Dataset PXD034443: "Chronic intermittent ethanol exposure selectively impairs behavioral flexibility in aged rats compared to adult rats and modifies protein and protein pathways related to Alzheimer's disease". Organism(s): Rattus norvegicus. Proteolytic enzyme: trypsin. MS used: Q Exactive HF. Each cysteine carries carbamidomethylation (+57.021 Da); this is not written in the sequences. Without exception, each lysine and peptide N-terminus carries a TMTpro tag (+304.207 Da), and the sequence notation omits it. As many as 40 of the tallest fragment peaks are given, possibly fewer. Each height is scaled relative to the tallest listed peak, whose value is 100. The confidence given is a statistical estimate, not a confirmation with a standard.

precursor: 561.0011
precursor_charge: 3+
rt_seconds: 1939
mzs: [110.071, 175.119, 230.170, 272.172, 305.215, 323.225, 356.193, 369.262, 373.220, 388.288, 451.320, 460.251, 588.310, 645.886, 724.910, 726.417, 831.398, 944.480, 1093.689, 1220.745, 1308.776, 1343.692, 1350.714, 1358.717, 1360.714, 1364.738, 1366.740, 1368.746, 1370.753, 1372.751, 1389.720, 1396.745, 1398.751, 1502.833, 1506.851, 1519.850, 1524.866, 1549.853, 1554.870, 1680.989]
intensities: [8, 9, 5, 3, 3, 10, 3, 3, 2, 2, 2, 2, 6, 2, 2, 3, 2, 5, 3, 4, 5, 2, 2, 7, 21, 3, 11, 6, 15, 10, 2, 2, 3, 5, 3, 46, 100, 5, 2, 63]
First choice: KLNEQSPTR (probable, 90%)
Mods: only the fixed ones | Elemental formula: C60[13C]14H127N17[15N]4O22 | Calculated mass: 1679.9816 Da | Backbone bonds with an ion: 6 of 8 | Measured neutral mass: 1679.981 Da | Order not fixed by the main ion series: N3-E4, P7-T8
Labelled peaks:
parent: 1680.989
y1: 175.119
y5: 588.310
b6: 1308.776
y8: 944.480
y3-NH3: 356.193
b4: 1093.689
whole tag: 305.215
b1++: 369.262
y3: 373.220
y7: 831.398
y4: 460.251
b6-H2O++: 645.886